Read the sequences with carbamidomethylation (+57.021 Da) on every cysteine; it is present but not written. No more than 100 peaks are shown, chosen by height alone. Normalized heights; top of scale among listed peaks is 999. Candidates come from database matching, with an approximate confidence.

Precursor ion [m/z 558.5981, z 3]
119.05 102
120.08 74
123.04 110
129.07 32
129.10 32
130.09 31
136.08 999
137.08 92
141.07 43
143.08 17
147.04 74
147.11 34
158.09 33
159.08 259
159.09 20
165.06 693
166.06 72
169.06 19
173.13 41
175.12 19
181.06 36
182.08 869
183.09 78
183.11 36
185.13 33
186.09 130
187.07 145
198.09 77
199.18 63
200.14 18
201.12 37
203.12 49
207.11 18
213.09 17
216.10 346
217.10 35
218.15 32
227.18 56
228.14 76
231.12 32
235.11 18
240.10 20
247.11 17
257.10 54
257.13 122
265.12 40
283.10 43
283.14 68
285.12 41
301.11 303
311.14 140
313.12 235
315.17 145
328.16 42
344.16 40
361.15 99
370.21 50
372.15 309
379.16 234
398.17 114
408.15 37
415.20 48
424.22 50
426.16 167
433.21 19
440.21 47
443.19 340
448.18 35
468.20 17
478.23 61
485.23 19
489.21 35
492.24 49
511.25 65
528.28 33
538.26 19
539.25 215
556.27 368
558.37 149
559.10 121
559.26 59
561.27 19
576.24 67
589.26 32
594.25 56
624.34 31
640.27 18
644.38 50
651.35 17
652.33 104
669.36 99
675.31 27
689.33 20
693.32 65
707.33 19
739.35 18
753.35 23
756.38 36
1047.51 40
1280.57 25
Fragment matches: 182.08 (y1), 313.12 (y2), 187.07 (b2), 301.11 (b3), 372.15 (b4), 443.19 (b5), 556.27 (b6), 669.36 (b7), 756.38 (b8), 1047.51 (b10), 169.06 (b2-18), 283.10 (b3-18), 426.16 (b5-17), 538.26 (b6-18), 539.25 (b6-17), 651.35 (b7-18), 652.33 (b7-17), 159.08 (a2), 344.16 (a4), 415.20 (a5), 528.28 (a6), 143.08 (internal-AA), 158.09 (internal-AN-28), 173.13 (internal-LS-28), 183.11 (internal-LS-18), 185.13 (internal-AL), 186.09 (internal-AN), 198.09 (internal-SQ-18), 199.18 (internal-LL-28), 200.14 (internal-QV-28), 201.12 (internal-LS), 203.12 (internal-VM-28), 216.10 (internal-SQ), 227.18 (internal-LL), 228.14 (internal-QV), 231.12 (internal-VM), 257.13 (internal-ANA), 315.17 (internal-SQV), 361.15 (internal-SQY-18), 370.21 (internal-NAAL), 379.16 (internal-SQY), 478.23 (internal-YSQV), 492.24 (internal-LSQY), 136.08 (immonium Y), 137.08 (immonium Y isotope), 183.09 (y1 isotope), 217.10 (internal-SQ isotope)
Call: DANAALLSQYSQVMY
Match probability: 99%
Monoisotopic mass: 1672.7767 Da; Precursor error: -2.5 ppm; Matched intensity: 68%; Bonds covered: 10 of 14; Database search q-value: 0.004; Source protein: Uncharacterized protein (SMACR_05559, A0A8S8ZTV1); Protein positions: 105-119; Taxon: Sordaria macrospora; Neutral mass: 1672.772 Da

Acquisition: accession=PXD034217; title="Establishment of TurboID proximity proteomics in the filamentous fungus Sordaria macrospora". Sampled organism(s): Sordaria macrospora. Conditions of this sample: material: mycelium; medium: Sordaria Westergaard's medium with 50 nM biotin and 40 mg/L arginine; time: 4 days growth; treatment: biotin boost 10 µM, 30 min; extract: biotin affinity purification (Strep-Tactin). Cleaved with trypsin. Acquisition instrument: Q Exactive HF. Charge deconvolution was applied to those fragments whose charge was readable.